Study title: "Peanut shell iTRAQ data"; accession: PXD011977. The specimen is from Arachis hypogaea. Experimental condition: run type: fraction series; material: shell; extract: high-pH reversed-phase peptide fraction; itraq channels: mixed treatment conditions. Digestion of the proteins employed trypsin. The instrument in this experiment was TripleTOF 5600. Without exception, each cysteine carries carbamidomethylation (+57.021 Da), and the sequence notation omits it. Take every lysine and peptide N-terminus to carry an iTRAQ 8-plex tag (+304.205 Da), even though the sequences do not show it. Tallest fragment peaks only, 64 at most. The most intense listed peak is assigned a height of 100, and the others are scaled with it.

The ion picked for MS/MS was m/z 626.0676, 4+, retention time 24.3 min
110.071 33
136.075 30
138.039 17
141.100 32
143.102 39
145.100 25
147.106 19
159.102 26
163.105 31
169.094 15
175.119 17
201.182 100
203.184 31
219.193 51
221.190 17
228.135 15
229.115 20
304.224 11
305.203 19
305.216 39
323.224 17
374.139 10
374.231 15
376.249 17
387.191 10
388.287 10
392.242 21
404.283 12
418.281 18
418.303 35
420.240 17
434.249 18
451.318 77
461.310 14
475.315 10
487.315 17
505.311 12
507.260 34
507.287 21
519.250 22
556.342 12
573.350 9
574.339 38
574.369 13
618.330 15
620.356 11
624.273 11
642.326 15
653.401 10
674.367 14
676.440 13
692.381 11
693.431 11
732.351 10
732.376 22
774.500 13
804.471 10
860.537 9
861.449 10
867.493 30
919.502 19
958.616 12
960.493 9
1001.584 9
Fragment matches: {"y1": 451.32, "Imm-H": 110.07, "y5": 867.49, "b1": 392.24, "y5²⁺": 434.25, "b3": 620.36}
Leading candidate: SN(deam)LSEFDDVQGHPGFDK, probability 25% or something unlisted, probability 75%